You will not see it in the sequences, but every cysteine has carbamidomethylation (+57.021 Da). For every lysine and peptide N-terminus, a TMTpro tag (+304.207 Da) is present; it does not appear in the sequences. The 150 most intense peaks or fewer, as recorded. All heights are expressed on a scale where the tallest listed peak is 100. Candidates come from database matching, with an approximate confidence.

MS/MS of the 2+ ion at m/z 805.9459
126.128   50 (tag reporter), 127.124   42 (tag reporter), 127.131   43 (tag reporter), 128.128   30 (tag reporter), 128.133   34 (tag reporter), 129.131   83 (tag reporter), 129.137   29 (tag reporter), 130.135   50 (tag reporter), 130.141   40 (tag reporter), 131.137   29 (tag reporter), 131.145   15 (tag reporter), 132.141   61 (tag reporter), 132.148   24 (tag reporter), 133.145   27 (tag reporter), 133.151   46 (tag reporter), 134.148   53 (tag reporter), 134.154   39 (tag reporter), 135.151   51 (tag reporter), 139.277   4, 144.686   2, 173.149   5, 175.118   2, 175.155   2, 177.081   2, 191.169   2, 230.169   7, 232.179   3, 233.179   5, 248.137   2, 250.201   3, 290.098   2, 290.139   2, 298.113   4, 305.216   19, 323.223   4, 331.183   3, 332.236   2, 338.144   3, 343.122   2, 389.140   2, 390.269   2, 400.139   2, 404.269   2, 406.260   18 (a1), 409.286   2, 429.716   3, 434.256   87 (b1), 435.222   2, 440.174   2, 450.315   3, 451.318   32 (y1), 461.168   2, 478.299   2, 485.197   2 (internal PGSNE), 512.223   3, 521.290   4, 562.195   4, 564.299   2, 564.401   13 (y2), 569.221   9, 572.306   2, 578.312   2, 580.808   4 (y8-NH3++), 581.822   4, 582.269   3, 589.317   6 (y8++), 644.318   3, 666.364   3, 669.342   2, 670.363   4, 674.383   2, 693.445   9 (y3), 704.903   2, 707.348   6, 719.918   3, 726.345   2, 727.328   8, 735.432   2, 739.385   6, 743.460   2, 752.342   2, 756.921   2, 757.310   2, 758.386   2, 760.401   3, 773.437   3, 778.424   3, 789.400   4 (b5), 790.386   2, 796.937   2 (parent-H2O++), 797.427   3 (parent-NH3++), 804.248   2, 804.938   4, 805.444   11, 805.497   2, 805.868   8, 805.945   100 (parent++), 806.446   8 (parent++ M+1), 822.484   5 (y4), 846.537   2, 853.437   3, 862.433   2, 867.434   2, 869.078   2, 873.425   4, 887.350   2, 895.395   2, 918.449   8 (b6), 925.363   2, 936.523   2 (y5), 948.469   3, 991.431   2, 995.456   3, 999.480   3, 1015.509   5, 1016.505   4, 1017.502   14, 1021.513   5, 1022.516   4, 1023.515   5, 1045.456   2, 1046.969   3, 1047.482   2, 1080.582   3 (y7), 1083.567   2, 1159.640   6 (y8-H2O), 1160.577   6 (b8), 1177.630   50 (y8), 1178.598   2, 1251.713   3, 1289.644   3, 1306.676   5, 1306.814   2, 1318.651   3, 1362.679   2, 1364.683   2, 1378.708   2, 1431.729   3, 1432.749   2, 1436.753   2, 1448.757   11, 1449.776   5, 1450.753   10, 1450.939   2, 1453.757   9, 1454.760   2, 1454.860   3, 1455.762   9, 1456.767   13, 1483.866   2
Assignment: EPGSNEEIK
Conf.: firm
Elemental formula: C57[13C]14H117N13[15N]4O24; Calculated mass: 1609.8808 Da; Error: -2.2 ppm; Source protein: Phospholipid hydroperoxide glutathione peroxidase GPX4 (GPX4, P36969); Location: 109-117; Measured neutral mass: 1609.877 Da; Termini: one end was not made by the enzyme; Order taken from the database: G3-S4

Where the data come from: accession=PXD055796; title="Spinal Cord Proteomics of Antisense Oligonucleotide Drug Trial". The analysed material came from Homo sapiens. Conditions of this sample: run type: fraction series; material: spinal cord tissue; extract: high-pH reversed-phase peptide fraction; fraction: 43. Protease used: trypsin. The peptide ions were fragmented by HCD; the mass spectrometer was Orbitrap Astral.